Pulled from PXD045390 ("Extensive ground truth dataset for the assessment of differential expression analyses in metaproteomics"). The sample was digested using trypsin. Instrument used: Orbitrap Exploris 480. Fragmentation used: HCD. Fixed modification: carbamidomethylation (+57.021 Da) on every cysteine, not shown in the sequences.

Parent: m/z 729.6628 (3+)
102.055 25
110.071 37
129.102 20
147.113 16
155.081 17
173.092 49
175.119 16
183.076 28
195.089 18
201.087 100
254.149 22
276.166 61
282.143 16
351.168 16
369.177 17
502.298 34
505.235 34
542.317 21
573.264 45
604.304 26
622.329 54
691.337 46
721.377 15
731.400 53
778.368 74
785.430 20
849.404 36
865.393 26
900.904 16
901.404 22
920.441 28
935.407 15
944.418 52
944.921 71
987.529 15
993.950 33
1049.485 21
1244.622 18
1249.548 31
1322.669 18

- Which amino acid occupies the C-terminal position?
  Arginine (R)

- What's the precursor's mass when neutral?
  2185.967 Da. Working: subtract the proton mass 1.00728 from the m/z, then multiply by 3.

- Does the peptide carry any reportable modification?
  No, nothing to report.

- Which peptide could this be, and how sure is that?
  EAVSADLDHAEEAASSVNDTR
Match probability: 99%

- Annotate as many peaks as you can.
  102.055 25 a1
110.071 37 imm H
129.102 20 n/a
147.113 16 n/a
155.081 17 n/a
173.092 49 a2
175.119 16 y1
183.076 28 b2-H2O
195.089 18 n/a
201.087 100 b2
254.149 22 n/a
276.166 61 y2
282.143 16 b3-H2O
351.168 16 n/a
369.177 17 b4-H2O
502.298 34 n/a
505.235 34 y4
542.317 21 n/a
573.264 45 n/a
604.304 26 y5
622.329 54 n/a
691.337 46 y6
721.377 15 n/a
731.400 53 n/a
778.368 74 y7
785.430 20 n/a
849.404 36 y8
865.393 26 n/a
900.904 16 y17(2+)
901.404 22 y17(2+) M+1
920.441 28 y9
935.407 15 y18-H2O(2+)
944.418 52 y18(2+)
944.921 71 y18(2+) M+1
987.529 15 n/a
993.950 33 y19(2+)
1049.485 21 y10
1244.622 18 n/a
1249.548 31 n/a
1322.669 18 n/a

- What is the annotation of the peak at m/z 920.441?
  For m/z 920.441, the assignment is y9: the last 9 residues (AASSVNDTR), charge 1+.

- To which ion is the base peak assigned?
  The ion b2 gives the peak at m/z 201.087; it corresponds to the first 2 residues (EA), charge 1+.

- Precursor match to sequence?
  The calculated m/z comes out at 729.6647, for an error of -2.6 ppm.

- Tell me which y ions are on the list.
  y1, y2, y4, y5, y6, y7, y8, y9, y10, y17, y18 and y19.